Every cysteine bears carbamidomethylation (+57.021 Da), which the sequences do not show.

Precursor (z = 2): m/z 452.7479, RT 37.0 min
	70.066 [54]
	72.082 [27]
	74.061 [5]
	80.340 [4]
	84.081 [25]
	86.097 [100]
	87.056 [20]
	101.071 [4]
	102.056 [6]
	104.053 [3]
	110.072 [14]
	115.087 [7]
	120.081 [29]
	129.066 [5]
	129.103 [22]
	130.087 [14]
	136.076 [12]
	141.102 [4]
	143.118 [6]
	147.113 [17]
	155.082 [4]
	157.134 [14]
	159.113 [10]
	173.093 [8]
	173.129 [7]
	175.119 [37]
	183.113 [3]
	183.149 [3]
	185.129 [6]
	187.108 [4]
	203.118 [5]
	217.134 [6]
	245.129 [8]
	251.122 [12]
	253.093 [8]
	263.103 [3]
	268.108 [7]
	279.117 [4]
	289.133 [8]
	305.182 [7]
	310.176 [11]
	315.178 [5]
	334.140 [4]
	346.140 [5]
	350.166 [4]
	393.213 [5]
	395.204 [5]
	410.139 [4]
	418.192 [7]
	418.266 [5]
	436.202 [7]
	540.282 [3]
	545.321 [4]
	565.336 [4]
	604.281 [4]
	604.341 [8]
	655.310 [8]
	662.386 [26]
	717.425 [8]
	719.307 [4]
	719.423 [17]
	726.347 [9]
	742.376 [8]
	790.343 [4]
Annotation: 147.113 = y1 | 305.182 = y3 | 418.266 = y4 | 565.336 = y5 | 662.386 = y6 | 129.066 = b2 | 129.103 = y1-H2O | 130.087 = y1-NH3 | 101.071 = a2 | 70.066 = imm(P) | 84.081 = imm(K-NH3) | 86.097 = imm(L/I) | 87.056 = imm(N) | 120.081 = imm(F)
Putative IDs:
- AGNPFLSAK	0.99
PTMs: none
Calculated mass: 903.4814 Da
Backbone bonds with an ion: 6 of 8
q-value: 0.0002
Observed mass: 903.481 Da

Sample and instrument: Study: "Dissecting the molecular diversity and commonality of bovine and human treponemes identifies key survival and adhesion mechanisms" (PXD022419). Recorded for this sample: organism: Treponema phagedenis; material: cell pellet. Cleaved with trypsin. MS instrument: Q Exactive.